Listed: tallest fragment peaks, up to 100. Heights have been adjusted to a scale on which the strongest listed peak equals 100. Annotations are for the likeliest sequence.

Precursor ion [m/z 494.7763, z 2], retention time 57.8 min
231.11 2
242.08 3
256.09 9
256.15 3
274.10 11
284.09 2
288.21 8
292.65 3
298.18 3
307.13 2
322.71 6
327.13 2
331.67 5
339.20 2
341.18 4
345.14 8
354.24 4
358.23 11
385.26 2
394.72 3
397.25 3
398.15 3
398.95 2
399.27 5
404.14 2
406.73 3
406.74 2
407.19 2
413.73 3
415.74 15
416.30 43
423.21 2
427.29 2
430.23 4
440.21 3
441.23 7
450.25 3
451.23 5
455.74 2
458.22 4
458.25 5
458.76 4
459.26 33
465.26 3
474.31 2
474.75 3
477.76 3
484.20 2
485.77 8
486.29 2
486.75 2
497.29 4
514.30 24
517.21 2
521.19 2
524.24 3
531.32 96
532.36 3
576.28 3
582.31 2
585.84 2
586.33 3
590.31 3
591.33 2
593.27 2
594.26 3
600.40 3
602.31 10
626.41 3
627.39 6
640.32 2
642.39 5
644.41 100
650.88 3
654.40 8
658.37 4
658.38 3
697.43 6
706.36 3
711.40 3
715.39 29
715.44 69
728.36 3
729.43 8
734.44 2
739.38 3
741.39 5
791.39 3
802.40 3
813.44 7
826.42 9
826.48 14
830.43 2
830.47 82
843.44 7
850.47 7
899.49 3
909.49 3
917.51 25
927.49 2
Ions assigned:
m/z 288.21: y2+
m/z 416.30: y3+
m/z 531.32: y4+
m/z 644.41: y5+
m/z 322.71: y5++
m/z 715.44: y6+
m/z 358.23: y6++
m/z 830.47: y7+
m/z 415.74: y7++
m/z 917.51: y8+
m/z 459.26: y8++
m/z 274.10: b3+
m/z 345.14: b4+
m/z 458.22: b5+
m/z 399.27: y3-NH3+
m/z 514.30: y4-NH3+
m/z 627.39: y5-NH3+
m/z 697.43: y6-H2O+
m/z 813.44: y7-NH3+
m/z 406.74: y7-H2O++
m/z 899.49: y8-H2O+
m/z 450.25: y8-H2O++
m/z 256.09: b3-H2O+
m/z 327.13: b4-H2O+
m/z 440.21: b5-H2O+
m/z 485.77: prec-H2O++
Leading candidate: ASDALDKIR (secure)
PTMs: none
Calculated monoisotopic mass: 987.5349 Da
Bonds covered: 7 of 8
Order not fixed by the main ion series: I8-R9

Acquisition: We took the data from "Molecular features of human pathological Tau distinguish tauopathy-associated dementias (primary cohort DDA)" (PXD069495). Source species: Homo sapiens. The sample: material: cerebral cortex; clinical group: Alzheimer disease; extract: sarkosyl-insoluble fraction. The digest was prepared with trypsin. Spectra from timsTOF Pro.